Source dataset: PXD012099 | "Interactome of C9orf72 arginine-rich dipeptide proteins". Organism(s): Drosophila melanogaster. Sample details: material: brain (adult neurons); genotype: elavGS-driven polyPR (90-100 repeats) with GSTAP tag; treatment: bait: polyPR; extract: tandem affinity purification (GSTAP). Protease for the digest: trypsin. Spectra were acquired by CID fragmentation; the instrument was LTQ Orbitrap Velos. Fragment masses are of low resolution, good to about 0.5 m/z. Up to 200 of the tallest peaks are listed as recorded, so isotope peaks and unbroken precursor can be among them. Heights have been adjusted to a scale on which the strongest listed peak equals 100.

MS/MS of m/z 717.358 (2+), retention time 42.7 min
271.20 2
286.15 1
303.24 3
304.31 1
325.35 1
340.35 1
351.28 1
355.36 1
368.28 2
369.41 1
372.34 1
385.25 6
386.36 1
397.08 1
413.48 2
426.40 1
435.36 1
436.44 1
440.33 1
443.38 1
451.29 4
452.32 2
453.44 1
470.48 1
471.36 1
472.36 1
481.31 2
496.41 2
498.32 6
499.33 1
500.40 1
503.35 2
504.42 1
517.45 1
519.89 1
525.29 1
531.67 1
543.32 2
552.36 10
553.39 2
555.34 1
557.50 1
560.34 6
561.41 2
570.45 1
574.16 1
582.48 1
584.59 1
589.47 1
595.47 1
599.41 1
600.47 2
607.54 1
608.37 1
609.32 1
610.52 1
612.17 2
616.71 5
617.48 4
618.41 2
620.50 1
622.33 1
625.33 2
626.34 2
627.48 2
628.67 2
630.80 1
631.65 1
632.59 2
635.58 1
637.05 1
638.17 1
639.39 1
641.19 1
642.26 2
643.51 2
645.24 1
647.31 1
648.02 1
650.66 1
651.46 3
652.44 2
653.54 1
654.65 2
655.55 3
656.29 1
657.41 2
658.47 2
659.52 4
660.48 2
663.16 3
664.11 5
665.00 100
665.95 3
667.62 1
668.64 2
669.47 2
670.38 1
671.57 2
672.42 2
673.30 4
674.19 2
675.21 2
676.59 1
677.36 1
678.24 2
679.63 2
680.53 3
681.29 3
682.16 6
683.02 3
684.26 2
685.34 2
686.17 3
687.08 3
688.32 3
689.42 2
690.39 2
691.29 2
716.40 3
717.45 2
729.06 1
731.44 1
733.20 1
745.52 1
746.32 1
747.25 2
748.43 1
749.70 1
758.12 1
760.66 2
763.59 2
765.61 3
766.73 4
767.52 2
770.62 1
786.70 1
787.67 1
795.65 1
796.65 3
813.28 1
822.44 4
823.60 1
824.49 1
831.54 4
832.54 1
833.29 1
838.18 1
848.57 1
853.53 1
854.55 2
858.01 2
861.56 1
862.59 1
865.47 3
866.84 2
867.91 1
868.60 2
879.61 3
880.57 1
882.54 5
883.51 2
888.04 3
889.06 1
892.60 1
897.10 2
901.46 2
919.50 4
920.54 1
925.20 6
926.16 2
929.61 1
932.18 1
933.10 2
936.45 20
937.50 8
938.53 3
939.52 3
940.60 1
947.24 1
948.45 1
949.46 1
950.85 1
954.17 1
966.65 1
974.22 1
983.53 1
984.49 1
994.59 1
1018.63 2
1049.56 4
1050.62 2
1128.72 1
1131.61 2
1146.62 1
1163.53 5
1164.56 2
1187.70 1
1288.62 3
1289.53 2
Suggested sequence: [+57.0215]-VNNLGNNVTFER (likely, 70%)
Fragment ions: {"368.28": "b3-NH3", "385.25": "b3", "386.36": "b3 iso1", "451.29": "y3", "452.32": "y3 iso1", "498.32": "b4", "499.33": "b4 iso1", "552.36": "y4", "553.39": "y4 iso1", "669.47": "b6", "670.38": "b6 iso1", "865.47": "b8-NH3", "879.61": "y7", "880.57": "y7 iso1", "882.54": "b8", "883.51": "b8 iso1", "919.50": "y8-NH3", "920.54": "y8-NH3 iso1", "936.45": "y8", "937.50": "y8 iso1", "1049.56": "y9", "1050.62": "y9 iso1"}